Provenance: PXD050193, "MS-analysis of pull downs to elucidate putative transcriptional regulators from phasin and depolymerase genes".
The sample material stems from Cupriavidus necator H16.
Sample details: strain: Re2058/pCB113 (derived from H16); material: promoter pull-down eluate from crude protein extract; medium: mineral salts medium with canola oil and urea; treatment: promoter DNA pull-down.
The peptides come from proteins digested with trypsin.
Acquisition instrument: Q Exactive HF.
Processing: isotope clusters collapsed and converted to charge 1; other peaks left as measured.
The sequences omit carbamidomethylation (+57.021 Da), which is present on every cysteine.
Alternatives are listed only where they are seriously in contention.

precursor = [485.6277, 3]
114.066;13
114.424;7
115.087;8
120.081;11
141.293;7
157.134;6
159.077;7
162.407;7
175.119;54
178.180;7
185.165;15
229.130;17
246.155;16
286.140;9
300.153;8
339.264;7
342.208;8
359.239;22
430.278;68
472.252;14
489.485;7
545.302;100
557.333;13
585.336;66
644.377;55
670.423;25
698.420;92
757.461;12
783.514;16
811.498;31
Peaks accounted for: y1 at 175.12 | y2-NH3 at 229.13 | y2 at 246.16 | internal VDA at 286.14 | internal DAL at 300.15 | y3-NH3 at 342.21 | y3 at 359.24 | y4 at 430.28 | b4 at 472.25 | y5 at 545.30 | b5 at 585.34 | y6 at 644.38 | a6 at 670.42 | b6 at 698.42 | y7 at 757.46 | a7 at 783.51 | b7 at 811.50
Matches: {"SREVLLLVDALAR": 0.99}
Modified residues: none | Molecular formula: C64H115N19O19 | Theoretical neutral mass: 1453.8617 Da | Error: -0.3 ppm | Share of listed intensity explained: 84% | Bond coverage: 9 of 12 | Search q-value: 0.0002 | Source protein: Transcription termination/antitermination protein NusA (nusA, Q0K9B8) | Protein's organism: Cupriavidus necator | Order not shown by the fragments: S1-V4